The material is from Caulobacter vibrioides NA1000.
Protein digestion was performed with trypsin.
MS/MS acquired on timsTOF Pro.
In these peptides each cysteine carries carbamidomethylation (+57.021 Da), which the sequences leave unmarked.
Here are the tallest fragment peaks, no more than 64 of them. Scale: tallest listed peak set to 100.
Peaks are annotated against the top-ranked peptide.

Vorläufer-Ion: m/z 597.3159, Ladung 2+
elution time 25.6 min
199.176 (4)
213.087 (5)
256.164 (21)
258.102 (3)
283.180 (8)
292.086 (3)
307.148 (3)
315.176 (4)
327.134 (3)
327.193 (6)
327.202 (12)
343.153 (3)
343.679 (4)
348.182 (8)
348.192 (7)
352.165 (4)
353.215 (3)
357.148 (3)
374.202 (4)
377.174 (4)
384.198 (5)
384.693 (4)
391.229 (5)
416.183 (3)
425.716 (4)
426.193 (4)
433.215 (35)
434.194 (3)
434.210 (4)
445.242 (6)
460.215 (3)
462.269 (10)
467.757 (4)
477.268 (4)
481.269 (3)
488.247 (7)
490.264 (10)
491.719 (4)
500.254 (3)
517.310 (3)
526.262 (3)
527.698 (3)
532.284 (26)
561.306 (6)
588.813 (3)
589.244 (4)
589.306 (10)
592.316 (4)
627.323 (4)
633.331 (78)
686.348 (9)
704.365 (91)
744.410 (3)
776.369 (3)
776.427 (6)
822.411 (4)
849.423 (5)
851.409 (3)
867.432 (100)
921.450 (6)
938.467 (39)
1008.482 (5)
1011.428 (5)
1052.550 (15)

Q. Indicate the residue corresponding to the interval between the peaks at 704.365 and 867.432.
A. The match is tyrosine (Y): gap 163.067, residue mass 163.063.

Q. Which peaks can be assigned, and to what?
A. [(433.215, "y4"), (532.284, "y5"), (633.331, "y6"), (704.365, "y7"), (867.432, "y8"), (938.467, "y9"), (256.164, "b3"), (327.202, "b4"), (490.264, "b5"), (561.306, "b6"), (416.183, "y4-17"), (343.679, "y7-18^2+"), (849.423, "y8-18"), (921.450, "y9-17"), (462.269, "a5"), (348.192, "internal LAY")]

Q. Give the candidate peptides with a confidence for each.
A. AALAYATVGSNR [99%]